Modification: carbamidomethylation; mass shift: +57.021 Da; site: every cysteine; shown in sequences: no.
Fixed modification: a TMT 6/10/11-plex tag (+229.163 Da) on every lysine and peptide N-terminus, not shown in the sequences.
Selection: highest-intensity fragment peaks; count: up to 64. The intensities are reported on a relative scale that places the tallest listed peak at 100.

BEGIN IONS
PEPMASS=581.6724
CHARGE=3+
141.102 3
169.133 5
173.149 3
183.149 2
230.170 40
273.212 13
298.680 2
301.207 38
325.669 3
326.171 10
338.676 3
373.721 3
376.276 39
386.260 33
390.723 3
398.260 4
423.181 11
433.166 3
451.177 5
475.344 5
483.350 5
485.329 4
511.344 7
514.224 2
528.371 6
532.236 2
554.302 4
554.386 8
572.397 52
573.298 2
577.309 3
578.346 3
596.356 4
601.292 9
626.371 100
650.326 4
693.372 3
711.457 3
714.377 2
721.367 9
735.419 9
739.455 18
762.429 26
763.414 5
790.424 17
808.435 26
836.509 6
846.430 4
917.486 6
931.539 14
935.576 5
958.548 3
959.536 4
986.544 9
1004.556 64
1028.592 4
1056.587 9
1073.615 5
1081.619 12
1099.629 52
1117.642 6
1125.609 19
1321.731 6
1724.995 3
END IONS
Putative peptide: APLDIPVPDPVK, carrying an aluminium ion in place of three protons (+23.958 Da) at an undetermined site, 90%
Source protein: Proteasome activator complex subunit 1 (PSME1, Q06323)
Position in protein: 59-70
Observed mass: 1741.995 Da
Assignments: 230.170 cleaved tag, 273.212 a1, 301.207 b1, 326.171 internal-PLD, 376.276 y1, 398.260 b2, 433.166 internal-PVPD(al), 475.344 y2, 483.350 a3, 511.344 b3, 554.386 y3-H2O, 572.397 y3, 626.371 b4, 693.372 y4-H2O, 711.457 a5, 739.455 b5, 790.424 y5-H2O, 808.435 y5, 836.509 b6, 935.576 b7, 986.544 y7-H2O, 1004.556 y7, 1099.629 y8-H2O, 1117.642 y8

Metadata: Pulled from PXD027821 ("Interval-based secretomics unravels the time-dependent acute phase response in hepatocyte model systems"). Biological source: Homo sapiens. Recorded for this sample: material: secretome (cell culture supernatant). Proteolytic enzyme: trypsin. Data acquired on Q Exactive.